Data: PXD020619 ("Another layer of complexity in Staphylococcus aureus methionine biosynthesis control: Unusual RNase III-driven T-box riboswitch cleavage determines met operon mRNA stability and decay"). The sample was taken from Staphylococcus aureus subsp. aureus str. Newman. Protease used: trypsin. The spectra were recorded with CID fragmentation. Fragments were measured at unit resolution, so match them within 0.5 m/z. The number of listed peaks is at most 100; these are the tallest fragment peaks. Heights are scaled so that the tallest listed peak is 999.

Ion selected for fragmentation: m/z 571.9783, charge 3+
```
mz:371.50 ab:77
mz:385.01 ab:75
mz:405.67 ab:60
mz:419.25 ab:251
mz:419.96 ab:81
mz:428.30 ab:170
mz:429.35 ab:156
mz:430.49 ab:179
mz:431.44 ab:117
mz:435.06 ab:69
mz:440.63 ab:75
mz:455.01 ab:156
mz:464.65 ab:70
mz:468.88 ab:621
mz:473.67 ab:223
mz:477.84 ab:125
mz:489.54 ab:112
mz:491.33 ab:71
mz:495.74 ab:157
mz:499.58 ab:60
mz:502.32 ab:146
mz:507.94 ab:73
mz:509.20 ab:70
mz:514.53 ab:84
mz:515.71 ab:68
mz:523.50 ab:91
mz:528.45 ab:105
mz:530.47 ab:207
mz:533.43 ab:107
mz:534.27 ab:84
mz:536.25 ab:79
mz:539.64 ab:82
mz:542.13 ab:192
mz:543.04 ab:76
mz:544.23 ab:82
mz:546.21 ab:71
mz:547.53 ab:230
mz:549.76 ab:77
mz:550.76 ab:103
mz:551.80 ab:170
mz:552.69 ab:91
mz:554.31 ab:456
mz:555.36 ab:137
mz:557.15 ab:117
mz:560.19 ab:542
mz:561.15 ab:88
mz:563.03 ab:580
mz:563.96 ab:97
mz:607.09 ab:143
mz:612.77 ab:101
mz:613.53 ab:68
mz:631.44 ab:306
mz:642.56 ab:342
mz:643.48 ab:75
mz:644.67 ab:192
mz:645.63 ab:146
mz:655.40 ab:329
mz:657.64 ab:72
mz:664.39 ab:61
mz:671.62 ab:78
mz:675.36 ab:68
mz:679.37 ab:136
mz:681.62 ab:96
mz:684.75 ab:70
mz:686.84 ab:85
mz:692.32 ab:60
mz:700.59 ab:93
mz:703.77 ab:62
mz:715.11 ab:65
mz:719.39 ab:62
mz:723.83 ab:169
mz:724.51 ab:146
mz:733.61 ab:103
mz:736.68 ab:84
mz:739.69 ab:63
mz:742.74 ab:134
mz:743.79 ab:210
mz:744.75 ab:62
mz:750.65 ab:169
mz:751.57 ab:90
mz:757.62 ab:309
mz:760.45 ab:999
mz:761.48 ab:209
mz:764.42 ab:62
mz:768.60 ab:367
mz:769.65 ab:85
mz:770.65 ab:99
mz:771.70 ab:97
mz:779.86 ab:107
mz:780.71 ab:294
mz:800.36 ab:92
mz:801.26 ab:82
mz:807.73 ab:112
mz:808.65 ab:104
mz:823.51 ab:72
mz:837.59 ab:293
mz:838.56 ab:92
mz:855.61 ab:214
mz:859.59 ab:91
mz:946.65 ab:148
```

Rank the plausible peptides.
R[Label:13C(6)15N(4)]VYPELSVEEAYIK[Label:13C(6)15N(2)]
Match probability: 99%

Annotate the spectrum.
m/z 502.32: y4
m/z 631.44: y5
m/z 760.45: y6
m/z 859.59: y7
m/z 430.49: y7²⁺
m/z 946.65: y8
m/z 530.47: y9²⁺
m/z 655.40: b5
m/z 768.60: b6
m/z 855.61: b7
m/z 428.30: b7²⁺
m/z 477.84: b8²⁺
m/z 607.09: b10²⁺
m/z 642.56: b11²⁺
m/z 780.71: b13²⁺
m/z 468.88: b8-H2O²⁺
m/z 761.48: y6 iso1
m/z 769.65: b6 iso1

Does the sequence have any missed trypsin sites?
Zero missed sites.

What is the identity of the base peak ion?
At m/z 760.45 the ion is y6, which denotes the last 6 residues (EEAYIK), charge 1+.

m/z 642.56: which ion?
The identity of the m/z 642.56 peak is b11²⁺: the first 11 residues (RVYPELSVEEA), charge 2+.

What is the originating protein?
Aminopeptidase PepS (pepS, A0A0H3K9D2), residues 160 to 173.